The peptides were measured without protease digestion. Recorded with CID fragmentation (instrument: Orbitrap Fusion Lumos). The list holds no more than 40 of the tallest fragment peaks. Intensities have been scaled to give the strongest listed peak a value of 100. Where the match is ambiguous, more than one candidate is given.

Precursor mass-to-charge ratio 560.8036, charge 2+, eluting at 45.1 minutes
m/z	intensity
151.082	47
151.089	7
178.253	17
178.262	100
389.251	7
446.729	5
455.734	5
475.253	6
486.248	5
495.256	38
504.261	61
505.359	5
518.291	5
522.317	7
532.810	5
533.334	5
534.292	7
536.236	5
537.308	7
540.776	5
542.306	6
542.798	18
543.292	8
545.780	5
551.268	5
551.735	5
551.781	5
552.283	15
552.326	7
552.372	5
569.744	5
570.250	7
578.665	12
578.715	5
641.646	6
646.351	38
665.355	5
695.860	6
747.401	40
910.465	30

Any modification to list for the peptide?
No, none to report.

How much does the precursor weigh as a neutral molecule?
By the relation M = (m/z − 1.00728) × 2, M is 1119.593 Da.

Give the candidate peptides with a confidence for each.
LPYTGAETRI
Reliability: very strong

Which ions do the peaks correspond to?
ion	m/z
y3	389.251
y8-H2O 2+	446.729
y8 2+	455.734
b4	475.253
b9-H2O 2+	486.248
b9 2+	495.256
y9 2+	504.261
y4	518.291
precursor-NH3 2+	552.283
y6	646.351
y7	747.401
y8	910.465

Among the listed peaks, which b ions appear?
b4 and b9.

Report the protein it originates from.
Lysyl oxidase homolog 3 (LOXL3, P58215), residues 408 to 417.

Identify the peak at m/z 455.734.
m/z 455.734 is labelled y8 2+, which refers to the last 8 residues (YTGAETRI), charge 2+.

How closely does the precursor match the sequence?
By calculation the m/z is 560.8035, which means an error of +0.2 ppm.